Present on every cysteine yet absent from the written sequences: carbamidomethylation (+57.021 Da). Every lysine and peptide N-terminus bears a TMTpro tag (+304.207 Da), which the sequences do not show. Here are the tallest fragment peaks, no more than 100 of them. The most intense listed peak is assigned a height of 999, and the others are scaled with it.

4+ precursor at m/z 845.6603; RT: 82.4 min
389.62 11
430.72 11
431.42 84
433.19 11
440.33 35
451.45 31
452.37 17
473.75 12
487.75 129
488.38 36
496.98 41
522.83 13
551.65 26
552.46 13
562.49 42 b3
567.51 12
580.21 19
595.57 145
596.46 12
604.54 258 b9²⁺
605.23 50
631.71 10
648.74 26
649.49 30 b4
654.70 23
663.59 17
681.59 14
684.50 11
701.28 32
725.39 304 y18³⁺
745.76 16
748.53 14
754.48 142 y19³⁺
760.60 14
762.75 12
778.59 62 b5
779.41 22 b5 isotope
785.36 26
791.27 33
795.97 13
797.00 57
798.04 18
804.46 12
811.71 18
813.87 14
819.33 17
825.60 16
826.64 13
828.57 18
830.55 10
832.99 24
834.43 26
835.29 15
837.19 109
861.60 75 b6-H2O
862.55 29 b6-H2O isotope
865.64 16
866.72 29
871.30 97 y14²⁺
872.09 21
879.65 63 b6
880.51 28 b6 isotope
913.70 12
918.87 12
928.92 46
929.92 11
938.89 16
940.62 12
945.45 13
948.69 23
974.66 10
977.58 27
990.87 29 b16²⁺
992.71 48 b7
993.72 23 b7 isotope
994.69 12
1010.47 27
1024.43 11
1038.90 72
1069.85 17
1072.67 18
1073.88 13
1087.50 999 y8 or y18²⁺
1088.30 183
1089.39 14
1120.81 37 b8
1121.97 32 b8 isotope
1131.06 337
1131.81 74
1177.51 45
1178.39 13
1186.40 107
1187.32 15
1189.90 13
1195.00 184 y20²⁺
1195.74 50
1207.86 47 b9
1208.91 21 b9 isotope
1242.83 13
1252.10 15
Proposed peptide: GEASETLQSPGYDPSRPESFFQQSFQR, probability 99%
Modified residues: only the fixed ones | Elemental formula: C142[13C]7H220N38[15N]2O50 | Calculated mass: 3378.6078 Da | Explained intensity: 49% | Bonds covered: 9 of 26 | Taxon: Homo sapiens | Residues whose order the peaks leave open: G1-A3, P10-D13, P14-R16, P17-R27

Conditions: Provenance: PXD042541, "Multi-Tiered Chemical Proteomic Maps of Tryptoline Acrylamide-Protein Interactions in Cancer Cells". This sample is of Homo sapiens origin. Sample details: strain: Ramos; material: cells. Proteins were proteolysed with trypsin. Fragmentation by CID. Fragment tolerance: 0.5 m/z.